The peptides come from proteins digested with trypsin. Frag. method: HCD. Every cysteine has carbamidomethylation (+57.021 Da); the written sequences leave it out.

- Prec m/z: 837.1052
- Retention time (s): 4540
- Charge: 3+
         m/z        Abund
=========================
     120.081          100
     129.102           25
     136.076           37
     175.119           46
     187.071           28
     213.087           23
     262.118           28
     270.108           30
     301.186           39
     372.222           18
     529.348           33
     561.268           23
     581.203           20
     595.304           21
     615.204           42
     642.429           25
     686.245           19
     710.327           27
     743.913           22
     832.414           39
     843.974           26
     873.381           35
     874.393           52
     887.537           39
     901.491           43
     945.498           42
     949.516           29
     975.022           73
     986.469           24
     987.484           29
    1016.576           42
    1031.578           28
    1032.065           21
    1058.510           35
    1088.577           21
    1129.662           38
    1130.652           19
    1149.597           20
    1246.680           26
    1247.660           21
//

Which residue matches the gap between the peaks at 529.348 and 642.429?
Taking the difference yields 113.081, in agreement with leucine or isoleucine (L/I), residue mass 113.084.

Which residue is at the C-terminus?
Arginine, written R.

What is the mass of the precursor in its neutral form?
The value is 2508.294 Da, the product of (m/z − 1.00728) and 3.

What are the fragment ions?
120.081 F immonium, 175.119 y1, 187.071 b2, 262.118 internal FN, 529.348 y5, 561.268 b5, 642.429 y6, 743.913 y15++, 843.974 y17++, 887.537 y9, 901.491 y18++, 975.022 y19++, 1016.576 y10, 1031.578 y20++, 1088.577 y21++, 1129.662 y11

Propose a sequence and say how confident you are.
DAFNLFDTVGDGKIESSAIGLALR
Reliability: very strong

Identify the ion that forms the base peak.
The ion F immonium accounts for m/z 120.081: the immonium ion of phenylalanine.

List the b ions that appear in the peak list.
b2 and b5.

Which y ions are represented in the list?
y1, y5, y6, y9, y10, y11, y15, y17, y18, y19, y20 and y21.